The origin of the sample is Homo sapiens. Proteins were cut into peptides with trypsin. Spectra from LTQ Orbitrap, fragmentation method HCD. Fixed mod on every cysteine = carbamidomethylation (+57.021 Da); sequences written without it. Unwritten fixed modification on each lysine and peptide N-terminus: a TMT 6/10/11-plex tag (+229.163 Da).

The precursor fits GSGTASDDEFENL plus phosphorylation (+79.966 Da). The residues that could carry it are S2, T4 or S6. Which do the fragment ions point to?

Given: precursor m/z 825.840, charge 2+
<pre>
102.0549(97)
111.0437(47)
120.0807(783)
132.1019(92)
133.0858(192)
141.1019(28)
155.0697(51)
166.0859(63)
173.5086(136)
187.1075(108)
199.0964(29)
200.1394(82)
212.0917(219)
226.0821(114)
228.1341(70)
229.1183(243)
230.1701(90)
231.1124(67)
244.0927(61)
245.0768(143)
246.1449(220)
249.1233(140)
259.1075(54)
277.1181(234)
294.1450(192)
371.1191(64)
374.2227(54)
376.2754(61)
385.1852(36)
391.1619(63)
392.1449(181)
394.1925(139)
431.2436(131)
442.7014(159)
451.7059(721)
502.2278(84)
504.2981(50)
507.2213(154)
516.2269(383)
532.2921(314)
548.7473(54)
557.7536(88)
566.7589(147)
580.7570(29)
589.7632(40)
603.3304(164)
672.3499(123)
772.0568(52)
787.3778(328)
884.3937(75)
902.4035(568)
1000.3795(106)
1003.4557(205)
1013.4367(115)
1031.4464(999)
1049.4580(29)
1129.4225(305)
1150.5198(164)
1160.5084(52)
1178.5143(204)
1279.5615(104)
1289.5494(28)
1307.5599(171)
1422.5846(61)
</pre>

It is S6, and not T4, that fits b4 at 532.2921 and b5 at 603.3304. S6, not S2, is consistent with b3 at 431.2436, b4 at 532.2921 and b5 at 603.3304. The residue carrying it is S6: GSGTAS[+79.9663]DDEFENL.

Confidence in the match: 0.99
Ions assigned: immonium E = 102.0549; immonium F = 120.0807; y1 = 132.1019; int EN-H2O = 226.0821; y2-H2O = 228.1341; y2-NH3 = 229.1183; whole tag = 230.1701; int EN = 244.0927; int DE = 245.0768; y2 = 246.1449; int EF-CO = 249.1233; int EF-H2O = 259.1075; int EF = 277.1181; b2 = 374.2227; int FEN = 391.1619; int DEF = 392.1449; b3 = 431.2436; a4 = 504.2981; b4 = 532.2921; b5 = 603.3304; b6-H3PO4 = 672.3499; b7-H3PO4 = 787.3778; b8-H3PO4 = 902.4035; b8 = 1000.3795; b9-H3PO4 = 1031.4464; b9 = 1129.4225; b10-H3PO4 = 1178.5143; b11-H3PO4 = 1307.5599